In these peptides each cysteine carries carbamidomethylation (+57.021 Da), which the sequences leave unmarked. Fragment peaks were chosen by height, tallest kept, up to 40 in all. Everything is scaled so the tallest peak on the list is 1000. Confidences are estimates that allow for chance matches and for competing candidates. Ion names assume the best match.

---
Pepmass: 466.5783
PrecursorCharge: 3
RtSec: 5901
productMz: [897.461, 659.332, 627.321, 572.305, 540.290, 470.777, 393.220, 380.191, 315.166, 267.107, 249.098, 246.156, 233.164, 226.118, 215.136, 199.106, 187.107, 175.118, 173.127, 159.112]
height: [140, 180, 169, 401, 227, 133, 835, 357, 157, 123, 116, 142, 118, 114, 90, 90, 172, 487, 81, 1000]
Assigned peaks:
- 175.118: y1 +R
- 246.156: y2 +A
- 393.220: y3 +F
- 540.290: y4 +F
- 627.321: y5 +S
- 897.461: y8 +VGN
- 187.107: b2 +SV
- 159.112: a2
- 315.166: internal-DKA
Peptide call: SVDKAVGNSFFAR
Estimated probability: 99%
Modified residues: none | Elemental formula: C62H96N18O19 | Share of listed intensity explained: 65% | Bond coverage: 7 of 12 | Neutral mass: 1396.713 Da

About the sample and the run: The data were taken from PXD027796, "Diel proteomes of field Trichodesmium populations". Sample details: organism: Trichodesmium; material: colonies of mixed morphology; setting: open ocean surface, subtropical Atlantic; extract: SDS protein extract, tryptic digest. The proteins were cleaved with trypsin. MS used: Q Exactive HF.